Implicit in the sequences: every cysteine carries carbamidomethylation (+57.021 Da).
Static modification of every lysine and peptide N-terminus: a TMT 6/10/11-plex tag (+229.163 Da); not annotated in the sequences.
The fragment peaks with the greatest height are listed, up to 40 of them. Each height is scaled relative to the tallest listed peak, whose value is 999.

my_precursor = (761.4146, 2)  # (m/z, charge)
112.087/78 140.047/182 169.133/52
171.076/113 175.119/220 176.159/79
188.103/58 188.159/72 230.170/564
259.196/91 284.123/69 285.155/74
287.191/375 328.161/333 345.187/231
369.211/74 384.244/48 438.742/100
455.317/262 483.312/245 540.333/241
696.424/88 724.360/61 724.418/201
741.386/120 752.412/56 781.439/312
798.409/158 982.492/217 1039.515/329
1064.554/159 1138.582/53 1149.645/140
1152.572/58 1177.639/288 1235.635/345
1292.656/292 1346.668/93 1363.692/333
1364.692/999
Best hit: GPVGP[+15.9949]AGP[+15.9949]P[+15.9949]GLP[+15.9949]GR, moderate
Observed mass: 1520.815 Da
Ion assignments:
230.17 → intact tag
287.19 → b1
1235.64 → y13
328.16 → y3-NH3
1039.52 → y11
781.44 → b7
1177.64 → b11
455.32 → a3
483.31 → b3
540.33 → b4
345.19 → y3
175.12 → y1
982.49 → y10
724.42 → b6
1064.55 → b10
798.41 → y8
1149.65 → a11
741.39 → y7
171.08 → internal GP[+15.9949]
259.20 → a1
696.42 → a6
112.09 → imm R-NH3
284.12 → internal GP[+15.9949]P[+15.9949]
724.36 → y7-NH3
752.41 → prec-H2O 2+
1138.58 → y12
384.24 → b2

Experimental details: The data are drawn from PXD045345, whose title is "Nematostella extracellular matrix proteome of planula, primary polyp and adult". Sample organism: Nematostella vectensis. Recorded for this sample: material: decellularized mesoglea (extracellular matrix). Proteins were proteolysed with trypsin. Acquisition instrument: Q Exactive.